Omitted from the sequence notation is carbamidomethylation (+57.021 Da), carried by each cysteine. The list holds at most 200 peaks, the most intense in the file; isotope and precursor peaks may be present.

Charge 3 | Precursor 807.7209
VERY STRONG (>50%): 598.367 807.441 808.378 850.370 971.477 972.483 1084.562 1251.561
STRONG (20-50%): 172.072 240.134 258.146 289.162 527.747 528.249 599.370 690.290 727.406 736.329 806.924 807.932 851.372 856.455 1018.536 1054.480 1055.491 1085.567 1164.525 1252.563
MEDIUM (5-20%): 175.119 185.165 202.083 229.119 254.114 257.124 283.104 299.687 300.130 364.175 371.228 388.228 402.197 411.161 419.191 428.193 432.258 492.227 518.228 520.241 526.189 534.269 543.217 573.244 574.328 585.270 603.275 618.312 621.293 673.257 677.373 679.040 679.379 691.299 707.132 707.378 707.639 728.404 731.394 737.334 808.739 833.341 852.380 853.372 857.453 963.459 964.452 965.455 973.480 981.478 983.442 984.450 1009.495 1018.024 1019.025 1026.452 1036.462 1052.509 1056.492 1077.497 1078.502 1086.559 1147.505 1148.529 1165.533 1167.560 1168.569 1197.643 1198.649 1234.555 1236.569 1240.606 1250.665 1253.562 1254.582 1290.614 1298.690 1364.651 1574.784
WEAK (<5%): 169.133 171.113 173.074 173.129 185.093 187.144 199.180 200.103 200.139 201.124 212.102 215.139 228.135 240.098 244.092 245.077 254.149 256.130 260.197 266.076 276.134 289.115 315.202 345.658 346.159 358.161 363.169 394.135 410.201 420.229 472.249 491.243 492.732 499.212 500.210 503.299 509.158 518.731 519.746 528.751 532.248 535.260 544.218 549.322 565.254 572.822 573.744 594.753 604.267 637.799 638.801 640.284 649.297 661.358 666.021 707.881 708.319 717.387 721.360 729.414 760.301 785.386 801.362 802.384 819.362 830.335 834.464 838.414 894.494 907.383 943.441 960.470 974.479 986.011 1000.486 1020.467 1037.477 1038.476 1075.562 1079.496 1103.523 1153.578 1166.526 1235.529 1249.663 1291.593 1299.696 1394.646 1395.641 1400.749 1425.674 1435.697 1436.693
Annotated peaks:
mz,ion
175.119,y1
289.162,y2
388.228,y3
598.367,y5
299.687,y5^2+
727.406,y6
856.455,y7
971.477,y8
1084.562,y9
1197.643,y10
1298.690,y11
172.072,b1
300.130,b2
428.193,b3
543.217,b4
690.290,b5
534.269,y9-NH3^2+
1052.509,y19-H2O^2+
283.104,b2-NH3
411.161,b3-NH3
526.189,b4-NH3
673.257,b5-NH3
830.335,b7-H2O
187.144,int. TI-CO
201.124,int. LD-CO
215.139,int. TI
229.119,int. LD
244.092,int. QD
245.077,int. DE
257.124,int. QQ
358.161,int. LDE
173.074,b1 isotope
544.218,b4 isotope
599.370,y5 isotope
691.299,b5 isotope
728.404,y6 isotope
857.453,y7 isotope
972.483,y8 isotope
973.480,y8 2nd isotope
974.479,y8 3rd isotope
1085.567,y9 isotope
1198.649,y10 isotope
1299.696,y11 isotope
Call: [Carbamyl]-QQQDFSASSTTILDEEPIVNR (0.99)
Modifications: carbamylation on the N-terminus | Molecular formula: C101H161N29O40 | Theoretical neutral mass: 2420.1456 Da | Cleavages seen: 15 of 20 | Protein match: U4/U6.U5 tri-snRNP-associated protein 1 (SART1, O43290) | Protein positions: 616-636 | Taxon: Homo sapiens | Observed mass: 2420.141 Da | Order taken from the database: S6-T10, P17-I18

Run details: Taxonomy: Homo sapiens. Conditions of this sample: strain: U2OS; treatment: hydroxyurea; time: 24 h; extract: His10-SUMO-2 conjugate purification (denaturing). Cleaved with trypsin. Fragmented using HCD.